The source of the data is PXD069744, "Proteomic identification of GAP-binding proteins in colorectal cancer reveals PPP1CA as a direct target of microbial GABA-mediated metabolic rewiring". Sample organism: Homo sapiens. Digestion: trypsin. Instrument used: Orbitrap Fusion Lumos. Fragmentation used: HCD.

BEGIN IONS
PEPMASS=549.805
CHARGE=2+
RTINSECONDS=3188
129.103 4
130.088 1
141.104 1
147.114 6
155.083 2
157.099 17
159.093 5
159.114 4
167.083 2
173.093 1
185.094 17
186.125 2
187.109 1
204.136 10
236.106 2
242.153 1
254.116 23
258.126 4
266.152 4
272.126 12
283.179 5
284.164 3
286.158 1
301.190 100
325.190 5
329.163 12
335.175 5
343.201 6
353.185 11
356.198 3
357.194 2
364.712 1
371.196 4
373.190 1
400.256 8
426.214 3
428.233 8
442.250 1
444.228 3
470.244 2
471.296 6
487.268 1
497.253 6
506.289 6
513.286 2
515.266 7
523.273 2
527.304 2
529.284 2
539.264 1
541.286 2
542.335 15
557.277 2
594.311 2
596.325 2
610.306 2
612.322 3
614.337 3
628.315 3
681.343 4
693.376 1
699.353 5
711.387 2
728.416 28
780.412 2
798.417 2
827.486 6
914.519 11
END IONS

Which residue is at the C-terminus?
K, lysine.

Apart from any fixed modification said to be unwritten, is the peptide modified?
Negative.

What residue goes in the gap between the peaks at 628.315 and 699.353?
A residue mass of 71.037, that of alanine (A), matches the observed gap of 71.038.

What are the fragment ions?
147.114 -> y1 +K | 204.136 -> y2 +G | 301.190 -> y3 +P | 400.256 -> y4 +V | 471.296 -> y5 +A | 542.335 -> y6 +A | 728.416 -> y7 +W | 364.712 -> y7++ | 827.486 -> y8 +V | 914.519 -> y9 +S | 506.289 -> y10++ +P | 185.094 -> b2 +SP | 272.126 -> b3 +S | 371.196 -> b4 +V | 557.277 -> b5 +W | 628.315 -> b6 +A | 699.353 -> b7 +A | 798.417 -> b8 +V | 129.103 -> y1-H2O | 130.088 -> y1-NH3 | 186.125 -> y2-H2O | 187.109 -> y2-NH3 | 283.179 -> y3-H2O | 284.164 -> y3-NH3 | 711.387 -> y7-NH3 | 356.198 -> y7-NH3++ | 167.083 -> b2-H2O | 254.116 -> b3-H2O | 353.185 -> b4-H2O | 539.264 -> b5-H2O | 610.306 -> b6-H2O | 681.343 -> b7-H2O | 780.412 -> b8-H2O | 157.099 -> a2 | 343.201 -> a4 | 529.284 -> a5 | 155.083 -> internal PG | 242.153 -> internal AAV | 258.126 -> internal WA | 286.158 -> internal VW | 325.190 -> internal AVPG | 329.163 -> internal WAA | 357.194 -> internal VWA | 373.190 -> internal SVW | 428.233 -> internal VWAA | 444.228 -> internal SVWA | 470.244 -> internal PSVW | 612.322 -> internal PSVWAA | 159.093 -> W immonium

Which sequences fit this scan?
SPSVWAAVPGK
Probability: 0.99
Alternatives: none found

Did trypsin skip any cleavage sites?
No site was missed.

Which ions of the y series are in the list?
y1, y2, y3, y4, y5, y6, y7, y8, y9 and y10.

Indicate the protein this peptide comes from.
Profilin-1 (PFN1, P07737), residues 28 to 38.

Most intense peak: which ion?
The annotation at m/z 301.190 is y3, which stands for the last 3 residues (PGK), charge 1+.